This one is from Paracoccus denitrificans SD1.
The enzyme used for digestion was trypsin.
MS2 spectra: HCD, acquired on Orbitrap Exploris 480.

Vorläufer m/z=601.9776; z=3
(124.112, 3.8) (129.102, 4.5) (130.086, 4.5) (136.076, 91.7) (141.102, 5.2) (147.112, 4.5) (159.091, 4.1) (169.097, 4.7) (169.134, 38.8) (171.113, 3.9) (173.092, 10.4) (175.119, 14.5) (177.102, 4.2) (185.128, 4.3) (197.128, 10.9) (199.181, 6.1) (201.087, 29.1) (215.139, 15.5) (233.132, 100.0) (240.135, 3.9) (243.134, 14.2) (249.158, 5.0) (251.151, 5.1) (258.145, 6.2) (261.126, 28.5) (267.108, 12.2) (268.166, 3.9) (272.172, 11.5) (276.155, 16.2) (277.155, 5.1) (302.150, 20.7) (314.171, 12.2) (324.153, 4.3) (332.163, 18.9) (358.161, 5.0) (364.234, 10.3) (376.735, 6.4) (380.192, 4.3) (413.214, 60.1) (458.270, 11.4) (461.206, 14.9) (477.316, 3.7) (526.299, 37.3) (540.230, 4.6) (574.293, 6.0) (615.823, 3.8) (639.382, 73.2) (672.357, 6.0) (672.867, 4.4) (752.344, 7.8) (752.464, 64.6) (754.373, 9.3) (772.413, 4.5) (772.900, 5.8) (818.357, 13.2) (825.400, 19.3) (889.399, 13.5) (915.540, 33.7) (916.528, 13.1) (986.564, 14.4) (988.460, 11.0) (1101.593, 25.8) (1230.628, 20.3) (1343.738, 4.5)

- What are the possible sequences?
  1. M[Oxidation]IAELEDAYILLHEK - very high, 99%

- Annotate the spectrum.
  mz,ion
233.132,a2
136.076,immonium Y
639.382,y5
752.464,y6
413.214,y3
526.299,y4
915.540,y7
201.087,int AE
261.126,b2
1101.593,y9
1230.628,y10
825.400,b8-CH4SO
332.163,b3
276.155,y2
215.139,int EL-CO
461.206,b4
986.564,y8
243.134,int EL
889.399,b8
818.357,b7
314.171,int IAE
267.108,int HE
458.270,y7++
988.460,b9-CH4SO
197.128,b2-CH4SO
173.092,int AE-CO
364.234,int LLH
376.735,y6++
258.145,y2-H2O
574.293,b5
672.357,y11++
251.151,int LH
277.155,int YI
249.158,int YI-CO
358.161,int LED
129.102,y1-H2O
130.086,y1-NH3
147.112,y1
1343.738,y11
772.413,y13++
185.128,int IA
380.192,int LHE
268.166,b3-CH4SO
615.823,y10++
477.316,int ILLH

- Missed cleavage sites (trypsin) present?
  None.

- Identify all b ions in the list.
  b2, b3, b4, b5, b7 and b8.

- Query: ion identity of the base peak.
  Ion a2 is the peak at m/z 233.132: the first 2 residues (MI), charge 1+, minus CO.

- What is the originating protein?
  Chaperonin GroEL (groEL1, A1B877), residues 211 to 225.